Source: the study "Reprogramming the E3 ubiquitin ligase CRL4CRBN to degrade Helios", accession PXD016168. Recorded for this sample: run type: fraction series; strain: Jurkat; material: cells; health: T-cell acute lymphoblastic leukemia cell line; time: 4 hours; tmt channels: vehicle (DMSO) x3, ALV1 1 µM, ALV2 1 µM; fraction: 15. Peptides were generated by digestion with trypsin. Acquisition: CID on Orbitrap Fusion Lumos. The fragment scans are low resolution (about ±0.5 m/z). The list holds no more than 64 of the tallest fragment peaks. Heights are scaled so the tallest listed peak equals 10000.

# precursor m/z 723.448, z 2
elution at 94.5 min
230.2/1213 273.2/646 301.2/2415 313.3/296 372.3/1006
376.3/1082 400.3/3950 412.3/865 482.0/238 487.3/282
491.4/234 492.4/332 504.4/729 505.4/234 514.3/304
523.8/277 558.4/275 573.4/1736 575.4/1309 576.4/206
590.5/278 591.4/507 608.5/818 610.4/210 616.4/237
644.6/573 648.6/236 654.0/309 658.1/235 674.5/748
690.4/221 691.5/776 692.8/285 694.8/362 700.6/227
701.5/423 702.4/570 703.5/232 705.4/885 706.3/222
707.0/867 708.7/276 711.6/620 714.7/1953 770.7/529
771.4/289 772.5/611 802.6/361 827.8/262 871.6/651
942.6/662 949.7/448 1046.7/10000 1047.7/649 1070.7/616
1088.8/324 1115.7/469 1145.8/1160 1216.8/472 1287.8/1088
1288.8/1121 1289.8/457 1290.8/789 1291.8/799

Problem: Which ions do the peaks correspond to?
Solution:
ion	m/z
y1	376.3
y2	504.4
y3	575.4
y4	674.5
y5	802.6
y6	949.7
y7	1046.7
y8	1145.8
y8++	573.4
b1	301.2
b2	400.3
b5	772.5
b6	871.6
b7	942.6
b8	1070.7
y2-NH3	487.3
y3-NH3	558.4
a1	273.2
a2	372.3
a4	616.4
prec-H2O++	714.7
y2 isotope	505.4
y3 isotope	576.4
y7 isotope	1047.7

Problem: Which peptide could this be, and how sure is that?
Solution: {"[TMT6plex]-AVPFQVAQK[TMT6plex]": 0.99}

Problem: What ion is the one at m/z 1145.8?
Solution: m/z 1145.8 is identified as y8, representing the last 8 residues (VPFQVAQK), charge 1+.

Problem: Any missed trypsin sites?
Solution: There are none.

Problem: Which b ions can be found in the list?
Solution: b1, b2, b5, b6, b7 and b8.